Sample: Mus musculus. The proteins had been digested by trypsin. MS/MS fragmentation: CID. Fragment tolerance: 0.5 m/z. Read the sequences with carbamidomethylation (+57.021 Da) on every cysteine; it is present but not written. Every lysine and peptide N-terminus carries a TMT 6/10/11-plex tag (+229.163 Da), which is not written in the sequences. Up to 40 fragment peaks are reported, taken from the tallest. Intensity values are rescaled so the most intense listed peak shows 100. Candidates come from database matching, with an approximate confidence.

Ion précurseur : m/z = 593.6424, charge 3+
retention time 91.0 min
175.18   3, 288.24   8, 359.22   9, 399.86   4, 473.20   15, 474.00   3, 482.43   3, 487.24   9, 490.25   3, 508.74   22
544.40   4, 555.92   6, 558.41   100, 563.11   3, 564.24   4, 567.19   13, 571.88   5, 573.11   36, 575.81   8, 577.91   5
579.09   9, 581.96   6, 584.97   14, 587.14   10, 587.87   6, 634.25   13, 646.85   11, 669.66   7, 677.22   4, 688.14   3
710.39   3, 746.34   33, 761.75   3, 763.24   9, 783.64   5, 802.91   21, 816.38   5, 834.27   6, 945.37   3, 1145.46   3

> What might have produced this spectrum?
LDETQEAEFQALR
Conf.: 0.99

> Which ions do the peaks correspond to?
175.18 is y1 | 288.24 is y2 | 359.22 is y3 | 473.20 is b6++ or y8-H2O++ | 482.43 is y8++ | 487.24 is y4 | 508.74 is b7++ | 564.24 is b8-H2O++ | 573.11 is b8++ | 587.14 is b3 | 634.25 is y5 | 646.85 is b9++ | 688.14 is b4 | 746.34 is b11++ | 763.24 is y6 | 802.91 is b12++ | 816.38 is b5 | 834.27 is y7 | 945.37 is b6 | 1145.46 is b8

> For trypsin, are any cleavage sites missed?
None present.

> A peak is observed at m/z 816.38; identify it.
It is b5 at m/z 816.38: the first 5 residues (LDETQ), charge 1+.

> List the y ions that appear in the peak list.
y1, y2, y3, y4, y5, y6, y7 and y8.

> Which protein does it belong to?
Isoform 2 of Serine/threonine-protein kinase TAO2 (Taok2, Q6ZQ29-2), residues 825 to 837 (other genes whose proteins hold it: 1).